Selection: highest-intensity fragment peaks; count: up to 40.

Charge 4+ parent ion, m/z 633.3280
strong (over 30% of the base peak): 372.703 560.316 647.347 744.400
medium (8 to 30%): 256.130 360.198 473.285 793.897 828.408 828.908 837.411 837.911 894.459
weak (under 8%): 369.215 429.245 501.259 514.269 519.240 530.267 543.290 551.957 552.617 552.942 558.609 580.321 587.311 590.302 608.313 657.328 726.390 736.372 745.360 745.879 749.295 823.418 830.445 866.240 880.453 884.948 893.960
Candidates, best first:
1) SPALGESSRKAMLEESLPSSLGQR (very likely, 90%)
PTMs: none
Formula: C105H180N32O38S
Precursor mass error: -1.1 ppm
Intensity explained: 83%
Bond coverage: 11 of 23
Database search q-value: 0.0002
Observed mass: 2529.283 Da
Residues the ladder does not order: S1-P2, G5-M12, L13-E15, G22-R24
Fragment matches: y3 360.198, y4 473.285, y5 560.316, y6 647.347, y7 744.400, y7 2+ 372.703, y8 2+ 429.245, y22 4+ 587.311, b3 256.130, b4 369.215, b12 2+ 608.313, b15 2+ 793.897, b16 2+ 837.411, b16 3+ 558.609, b17 2+ 893.960, y5-NH3 543.290, y7-H2O 726.390, b16-H2O 2+ 828.408, b16-NH3 2+ 828.908, b17-H2O 2+ 884.948, b16 2+ isotope 837.911, b17 2+ isotope 894.459

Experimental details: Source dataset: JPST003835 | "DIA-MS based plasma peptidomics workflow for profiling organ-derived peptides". Origin (species): Mus musculus. Experimental condition: material: kidney; extract: endogenous peptide extract. Note that the peptides were measured with no protease digestion. Acquired on timsTOF HT.